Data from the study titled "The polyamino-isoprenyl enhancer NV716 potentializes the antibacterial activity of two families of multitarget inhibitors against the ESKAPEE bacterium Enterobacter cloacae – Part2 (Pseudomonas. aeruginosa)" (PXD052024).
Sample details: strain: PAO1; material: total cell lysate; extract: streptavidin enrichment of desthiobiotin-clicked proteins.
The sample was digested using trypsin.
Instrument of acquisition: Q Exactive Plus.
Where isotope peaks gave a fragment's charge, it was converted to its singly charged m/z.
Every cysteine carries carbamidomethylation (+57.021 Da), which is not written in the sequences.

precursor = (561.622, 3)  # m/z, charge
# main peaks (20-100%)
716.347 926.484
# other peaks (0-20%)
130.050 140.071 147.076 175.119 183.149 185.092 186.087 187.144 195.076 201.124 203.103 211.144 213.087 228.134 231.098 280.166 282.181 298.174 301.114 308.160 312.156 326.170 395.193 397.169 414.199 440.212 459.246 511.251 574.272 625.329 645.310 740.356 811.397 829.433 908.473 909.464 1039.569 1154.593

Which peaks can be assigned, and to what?
ion	m/z
y1 +R	175.119
y3 +HF	459.246
y4 +D	574.272
y5 +A	645.310
y6 +A	716.347
y7 +L	829.433
y8 +P	926.484
y9 +I	1039.569
y10 +D	1154.593
b2 +ET	231.098
y8-18	908.473
y8-17	909.464
b2-18	213.087
b3-18	326.170
b4-18	440.212
b5-18	511.251
a2	203.103
IP-28 internal	183.149
NA internal	186.087
IP internal	211.144
LN internal	228.134
PLA internal	282.181
NAD internal	301.114
LNAD internal	414.199

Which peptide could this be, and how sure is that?
#1 ETLNADIPLAADHFR	high

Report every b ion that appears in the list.
b2.